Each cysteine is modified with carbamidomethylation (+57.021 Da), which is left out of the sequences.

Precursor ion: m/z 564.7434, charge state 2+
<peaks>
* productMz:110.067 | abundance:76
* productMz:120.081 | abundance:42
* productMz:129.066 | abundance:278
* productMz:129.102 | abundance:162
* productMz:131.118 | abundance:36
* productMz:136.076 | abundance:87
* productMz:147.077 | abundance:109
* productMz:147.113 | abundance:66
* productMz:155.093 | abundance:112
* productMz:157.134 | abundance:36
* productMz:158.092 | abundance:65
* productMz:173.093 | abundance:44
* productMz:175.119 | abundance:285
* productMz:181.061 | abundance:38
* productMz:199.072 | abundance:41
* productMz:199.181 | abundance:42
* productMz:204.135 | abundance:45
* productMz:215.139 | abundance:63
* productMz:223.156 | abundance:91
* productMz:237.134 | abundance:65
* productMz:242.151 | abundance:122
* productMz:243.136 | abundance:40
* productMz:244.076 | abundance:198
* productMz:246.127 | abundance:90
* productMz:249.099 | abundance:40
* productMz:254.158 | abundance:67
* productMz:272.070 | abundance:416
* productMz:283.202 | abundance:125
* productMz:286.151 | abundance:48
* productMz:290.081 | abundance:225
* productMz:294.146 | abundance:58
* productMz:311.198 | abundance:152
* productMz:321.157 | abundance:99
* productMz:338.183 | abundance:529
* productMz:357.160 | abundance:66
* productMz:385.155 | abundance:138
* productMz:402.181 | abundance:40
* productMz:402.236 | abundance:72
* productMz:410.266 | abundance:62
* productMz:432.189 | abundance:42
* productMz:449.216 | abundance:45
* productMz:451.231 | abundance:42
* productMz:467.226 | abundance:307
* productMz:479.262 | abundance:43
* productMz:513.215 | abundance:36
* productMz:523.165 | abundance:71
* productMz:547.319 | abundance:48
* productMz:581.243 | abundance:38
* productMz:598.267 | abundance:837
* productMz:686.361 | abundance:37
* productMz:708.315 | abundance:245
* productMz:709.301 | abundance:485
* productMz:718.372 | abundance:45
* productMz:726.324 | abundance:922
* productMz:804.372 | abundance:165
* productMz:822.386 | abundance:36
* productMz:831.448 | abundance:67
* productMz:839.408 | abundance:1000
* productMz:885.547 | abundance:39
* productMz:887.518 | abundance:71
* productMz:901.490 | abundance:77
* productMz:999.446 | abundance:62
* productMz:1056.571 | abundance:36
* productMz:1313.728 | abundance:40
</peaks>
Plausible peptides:
1) ECLQMEYR	high
Chemical formula: C46H73N13O16S2
Precursor error: -1.5 ppm
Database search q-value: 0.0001
Source protein: 3-hydroxyisobutyryl-CoA hydrolase, mitochondrial (g.31990, A0A1B6H0K1)
Residues: 315-322
Assigned peaks:
  175.119 y1
  338.183 y2
  467.226 y3
  598.267 y4
  726.324 y5
  839.408 y6
  999.446 y7
  290.081 b2
  158.092 y1-NH3
  321.157 y2-NH3
  449.216 y3-H2O
  581.243 y4-NH3
  708.315 y5-H2O
  709.301 y5-NH3
  822.386 y6-NH3
  272.070 b2-H2O
  385.155 b3-H2O
  513.215 b4-H2O
  242.151 internal LQ
  402.181 internal CLQ
  136.076 imm(Y)

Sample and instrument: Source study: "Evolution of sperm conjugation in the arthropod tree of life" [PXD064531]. Peptides were generated by digestion with trypsin. For these measurements the instrument was Orbitrap Fusion Lumos.